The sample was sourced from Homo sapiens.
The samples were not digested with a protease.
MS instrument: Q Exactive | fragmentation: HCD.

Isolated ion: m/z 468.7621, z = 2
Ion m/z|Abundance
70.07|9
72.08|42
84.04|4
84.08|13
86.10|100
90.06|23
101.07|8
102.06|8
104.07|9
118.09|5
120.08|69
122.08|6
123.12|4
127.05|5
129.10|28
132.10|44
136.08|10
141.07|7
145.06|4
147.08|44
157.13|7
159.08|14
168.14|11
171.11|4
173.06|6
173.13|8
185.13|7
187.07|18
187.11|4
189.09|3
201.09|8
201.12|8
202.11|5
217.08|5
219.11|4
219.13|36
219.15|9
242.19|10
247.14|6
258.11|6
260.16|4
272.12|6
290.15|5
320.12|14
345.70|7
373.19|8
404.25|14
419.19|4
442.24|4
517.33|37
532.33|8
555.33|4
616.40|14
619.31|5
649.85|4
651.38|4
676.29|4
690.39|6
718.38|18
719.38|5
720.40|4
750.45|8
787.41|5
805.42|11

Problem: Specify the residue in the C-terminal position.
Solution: The residue is leucine or isoleucine (L/I).

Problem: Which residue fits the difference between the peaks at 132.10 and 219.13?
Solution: The observed gap, 87.03, agrees with the residue mass of serine (S), 87.03.

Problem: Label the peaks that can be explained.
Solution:
y1+	132.10
y2+	219.13
y5+	651.38
y6+	750.45
b2+	187.07
b4+	442.24
b5+	555.33
b6+	718.38
b7+	805.42
y2-H2O+	201.12
b7-H2O+	787.41
a2+	159.08
a6+	690.39
internal VRLY	532.33
imm V	72.08
imm L/I	86.10
imm Y	136.08

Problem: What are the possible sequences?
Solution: ADVRLYSL (confidence 0.99)

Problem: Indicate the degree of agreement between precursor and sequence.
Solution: The calculated m/z comes out at 468.7611, for an error of +2.2 ppm.